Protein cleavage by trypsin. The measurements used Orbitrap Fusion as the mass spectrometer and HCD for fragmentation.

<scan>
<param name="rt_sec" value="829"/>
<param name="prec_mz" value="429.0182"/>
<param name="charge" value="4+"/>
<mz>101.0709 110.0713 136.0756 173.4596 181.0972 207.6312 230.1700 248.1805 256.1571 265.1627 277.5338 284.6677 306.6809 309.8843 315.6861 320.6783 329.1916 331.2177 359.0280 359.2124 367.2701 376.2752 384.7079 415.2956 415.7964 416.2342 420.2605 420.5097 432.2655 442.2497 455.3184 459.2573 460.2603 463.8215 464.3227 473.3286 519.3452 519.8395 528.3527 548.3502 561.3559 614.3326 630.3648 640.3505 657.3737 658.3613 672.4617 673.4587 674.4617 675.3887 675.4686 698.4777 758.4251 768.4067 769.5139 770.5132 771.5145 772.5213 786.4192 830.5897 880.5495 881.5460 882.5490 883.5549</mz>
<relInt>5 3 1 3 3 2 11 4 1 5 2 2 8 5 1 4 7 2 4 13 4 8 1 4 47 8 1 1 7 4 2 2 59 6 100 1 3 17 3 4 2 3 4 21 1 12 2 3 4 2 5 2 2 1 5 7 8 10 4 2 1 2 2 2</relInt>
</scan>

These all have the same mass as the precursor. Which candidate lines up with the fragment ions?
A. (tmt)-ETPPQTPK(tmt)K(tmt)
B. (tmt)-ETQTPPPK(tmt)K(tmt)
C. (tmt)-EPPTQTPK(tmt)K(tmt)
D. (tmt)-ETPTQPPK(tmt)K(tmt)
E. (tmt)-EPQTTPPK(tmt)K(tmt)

(tmt)-ETPTQPPK(tmt)K(tmt) (D). How many b and y ions match? 7 for A, 10 for B, 6 for C, 12 for D and 9 for E.

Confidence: 99%
Ion assignments: 101.07 is immonium Q | 230.17 is intact tag | 277.53 is y_3+++ | 309.88 is y_4+++ | 331.22 is a_1 | 359.21 is b_1 | 367.27 is y_2++ | 376.28 is y_1 | 415.80 is y_3++ | 432.27 is a_2 | 442.25 is b_2-H2O | 455.32 is int(PK(tmt)) | 460.26 is b_2 | 464.32 is y_4++ | 519.84 is y_5-NH3++ | 528.35 is y_5++ | 630.36 is a_4 | 640.35 is b_4-H2O | 658.36 is b_4 | 758.43 is a_5 | 768.41 is b_5-H2O | 786.42 is b_5 | 830.59 is y_3